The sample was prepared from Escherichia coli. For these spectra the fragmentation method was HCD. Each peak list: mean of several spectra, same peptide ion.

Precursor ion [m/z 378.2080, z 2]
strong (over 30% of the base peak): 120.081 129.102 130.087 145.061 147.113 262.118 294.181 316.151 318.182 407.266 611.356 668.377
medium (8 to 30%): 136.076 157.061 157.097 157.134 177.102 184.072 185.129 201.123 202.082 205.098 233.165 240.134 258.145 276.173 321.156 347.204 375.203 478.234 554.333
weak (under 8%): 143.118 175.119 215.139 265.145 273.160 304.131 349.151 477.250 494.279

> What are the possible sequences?
SGGFLFK
Certainty: 0.99
Close rivals: nothing close

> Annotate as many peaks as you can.
120.081 [immonium F]; 294.181 [y2]; 147.113 [y1]; 129.102 [y1-H2O]; 668.377 [y6]; 145.061 [b2]; 130.087 [y1-NH3]; 262.118 [int GGF]; 611.356 [y5]; 407.266 [y3]; 318.182 [int GFL]; 205.098 [int GF]; 177.102 [int GF-CO]; 375.203 [int GGFL]; 276.173 [y2-H2O]; 554.333 [y4]; 202.082 [b3]; 321.156 [a4]; 184.072 [b3-H2O]; 349.151 [b4]